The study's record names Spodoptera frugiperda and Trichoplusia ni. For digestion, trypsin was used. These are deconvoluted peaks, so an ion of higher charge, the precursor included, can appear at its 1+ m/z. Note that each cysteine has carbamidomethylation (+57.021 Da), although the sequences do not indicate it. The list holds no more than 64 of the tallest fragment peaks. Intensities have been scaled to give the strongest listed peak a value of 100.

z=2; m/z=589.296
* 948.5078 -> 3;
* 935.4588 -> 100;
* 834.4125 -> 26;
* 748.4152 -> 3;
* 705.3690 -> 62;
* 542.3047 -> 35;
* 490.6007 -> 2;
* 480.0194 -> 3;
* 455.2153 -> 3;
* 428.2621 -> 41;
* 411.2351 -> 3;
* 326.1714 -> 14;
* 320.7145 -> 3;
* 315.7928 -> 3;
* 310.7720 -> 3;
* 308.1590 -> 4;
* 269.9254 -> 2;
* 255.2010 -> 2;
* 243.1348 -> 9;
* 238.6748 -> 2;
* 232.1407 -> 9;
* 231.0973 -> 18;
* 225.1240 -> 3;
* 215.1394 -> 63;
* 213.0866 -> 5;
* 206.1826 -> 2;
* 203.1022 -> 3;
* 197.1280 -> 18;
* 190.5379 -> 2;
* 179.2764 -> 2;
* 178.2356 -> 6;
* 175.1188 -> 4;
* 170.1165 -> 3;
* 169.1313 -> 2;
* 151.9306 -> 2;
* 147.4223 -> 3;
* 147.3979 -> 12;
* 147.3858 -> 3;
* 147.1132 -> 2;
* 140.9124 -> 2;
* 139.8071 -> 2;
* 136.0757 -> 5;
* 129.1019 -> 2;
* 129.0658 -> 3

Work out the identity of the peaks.
175.1188 → y1
232.1407 → y2
428.2621 → y4
542.3047 → y5
705.3690 → y6
834.4125 → y7
935.4588 → y8
243.1348 → b2
411.2351 → y4-NH3
225.1240 → b2-H2O
326.1714 → b3-H2O
455.2153 → b4-H2O
215.1394 → a2
197.1280 → internal PV
203.1022 → internal TE-CO
213.0866 → internal TE-H2O
231.0973 → internal TE
136.0757 → Y immonium

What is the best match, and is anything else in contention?
EITEYNPVGR (confident)

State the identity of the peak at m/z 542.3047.
The annotation at m/z 542.3047 is y5, which stands for the last 5 residues (NPVGR), charge 1+.

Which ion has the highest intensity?
m/z 935.4588, ion y8, the last 8 residues (TEYNPVGR), charge 1+.

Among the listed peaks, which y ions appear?
y1, y2, y4, y5, y6, y7 and y8.